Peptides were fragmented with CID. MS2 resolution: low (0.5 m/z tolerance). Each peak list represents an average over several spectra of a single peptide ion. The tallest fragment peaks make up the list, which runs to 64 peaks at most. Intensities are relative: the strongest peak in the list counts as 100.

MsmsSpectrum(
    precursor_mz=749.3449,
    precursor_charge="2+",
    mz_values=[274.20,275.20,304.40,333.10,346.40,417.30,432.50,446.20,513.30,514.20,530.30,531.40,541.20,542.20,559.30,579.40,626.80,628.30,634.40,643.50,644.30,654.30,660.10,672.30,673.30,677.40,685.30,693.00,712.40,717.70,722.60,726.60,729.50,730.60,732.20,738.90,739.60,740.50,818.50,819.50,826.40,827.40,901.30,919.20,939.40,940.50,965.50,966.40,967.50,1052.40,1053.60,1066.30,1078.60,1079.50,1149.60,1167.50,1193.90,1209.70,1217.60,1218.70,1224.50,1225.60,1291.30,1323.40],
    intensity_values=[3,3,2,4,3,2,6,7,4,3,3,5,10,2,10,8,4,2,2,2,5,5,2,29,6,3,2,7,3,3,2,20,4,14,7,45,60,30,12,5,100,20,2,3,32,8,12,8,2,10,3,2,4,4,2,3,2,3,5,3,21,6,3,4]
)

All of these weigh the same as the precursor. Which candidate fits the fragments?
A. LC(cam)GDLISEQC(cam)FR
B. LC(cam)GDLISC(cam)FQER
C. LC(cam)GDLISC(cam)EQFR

Answer B: LC(cam)GDLISC(cam)FQER.

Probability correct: 99%
Annotation: 274.20 b2, 446.20 b4, 531.40 a5, 541.20 b5-H2O, 542.20 b5-H2O isotope, 559.30 b5, 579.40 y4, 654.30 b6-H2O, 672.30 b6, 673.30 b6 isotope, 693.00 y11++, 826.40 y6, 827.40 y6 isotope, 901.30 b8-H2O, 939.40 y7, 940.50 y7 isotope, 1052.40 y8, 1053.60 y8 isotope, 1066.30 b9, 1149.60 y9-H2O, 1167.50 y9, 1224.50 y10, 1225.60 y10 isotope, 1323.40 b11